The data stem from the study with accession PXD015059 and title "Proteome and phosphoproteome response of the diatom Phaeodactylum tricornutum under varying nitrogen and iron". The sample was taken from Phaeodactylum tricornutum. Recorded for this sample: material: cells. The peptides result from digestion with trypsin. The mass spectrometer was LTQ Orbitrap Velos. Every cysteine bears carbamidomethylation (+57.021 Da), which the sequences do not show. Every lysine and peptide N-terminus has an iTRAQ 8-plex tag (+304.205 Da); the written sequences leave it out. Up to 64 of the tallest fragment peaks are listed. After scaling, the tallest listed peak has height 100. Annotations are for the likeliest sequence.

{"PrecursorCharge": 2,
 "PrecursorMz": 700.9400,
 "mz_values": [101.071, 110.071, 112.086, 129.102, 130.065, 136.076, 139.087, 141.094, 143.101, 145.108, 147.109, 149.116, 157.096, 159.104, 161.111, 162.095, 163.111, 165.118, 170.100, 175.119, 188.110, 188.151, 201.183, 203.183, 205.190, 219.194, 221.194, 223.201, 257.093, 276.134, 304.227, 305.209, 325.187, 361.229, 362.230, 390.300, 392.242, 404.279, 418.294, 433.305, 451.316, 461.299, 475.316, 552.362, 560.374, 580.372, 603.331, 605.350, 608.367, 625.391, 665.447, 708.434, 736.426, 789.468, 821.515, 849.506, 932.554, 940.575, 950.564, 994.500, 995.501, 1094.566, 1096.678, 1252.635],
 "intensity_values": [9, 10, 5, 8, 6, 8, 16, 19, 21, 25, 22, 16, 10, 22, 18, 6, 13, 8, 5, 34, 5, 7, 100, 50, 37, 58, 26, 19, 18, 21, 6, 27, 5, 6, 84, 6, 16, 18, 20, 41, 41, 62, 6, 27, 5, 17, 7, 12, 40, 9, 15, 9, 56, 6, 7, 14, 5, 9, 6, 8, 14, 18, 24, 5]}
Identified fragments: 101.07 [Q immonium] | 305.21 [tag ion] | 362.23 [b1] | 433.31 [a2] | 451.32 [y1] | 461.30 [b2] | 552.36 [y2] | 580.37 [a3] | 608.37 [b3] | 665.45 [y3] | 708.43 [a4] | 736.43 [b4] | 821.52 [a5] | 849.51 [b5] | 932.55 [b6-H2O] | 940.58 [y5] | 950.56 [b6]
Assignment: GVFQLTK (confident)
Modified residues: only the fixed ones | Chemical formula: C51[13C]14H109N15[15N]2O16 | Share of listed intensity explained: 37% | Bond coverage: 6 of 6 | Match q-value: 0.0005 | Protein match: Large ribosomal subunit protein mL43 (PTTT1_LOCUS11191, A0A8J9T196) | Location: 5-11 | Species: Phaeodactylum tricornutum | Stretches of unproven order: none